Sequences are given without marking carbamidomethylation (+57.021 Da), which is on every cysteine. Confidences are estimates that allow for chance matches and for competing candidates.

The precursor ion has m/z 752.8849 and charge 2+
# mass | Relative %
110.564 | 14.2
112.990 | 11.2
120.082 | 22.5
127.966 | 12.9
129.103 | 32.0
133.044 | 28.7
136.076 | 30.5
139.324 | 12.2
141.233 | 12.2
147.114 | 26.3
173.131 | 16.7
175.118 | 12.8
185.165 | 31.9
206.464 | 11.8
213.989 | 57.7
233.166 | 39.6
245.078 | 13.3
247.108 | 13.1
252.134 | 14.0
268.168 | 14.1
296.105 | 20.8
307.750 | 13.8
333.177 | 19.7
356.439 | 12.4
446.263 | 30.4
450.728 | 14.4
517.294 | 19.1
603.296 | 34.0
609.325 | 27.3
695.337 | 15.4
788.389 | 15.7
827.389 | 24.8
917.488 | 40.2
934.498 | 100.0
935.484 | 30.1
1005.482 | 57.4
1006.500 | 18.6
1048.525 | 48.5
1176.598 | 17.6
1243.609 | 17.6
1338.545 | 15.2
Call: LSQQNPDIYLGEK 0.99
Theoretical neutral mass: 1503.7569 Da
Mass error: -1.1 ppm
Protein's organism: Danio rerio
Precursor neutral mass: 1503.755 Da
Order not shown by the fragments: L1-Q3, P6-I8, G11-E12
Assigned peaks: 934.498 y8; 1048.525 y9; 129.103 y1-H2O; 136.076 imm(Y); 446.263 y4; 609.325 y5; 147.114 y1; 333.177 y3; 1176.598 y10; 173.131 a2

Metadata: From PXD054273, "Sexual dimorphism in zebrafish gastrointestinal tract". Biological source: Danio rerio. Label-free proteomics of the zebrafish gastrointestinal tract to identify proteins underlying sexual dimorphism in digestion, absorption and drug metabolism. enzyme=trypsin. Measured on Q Exactive HF (HCD).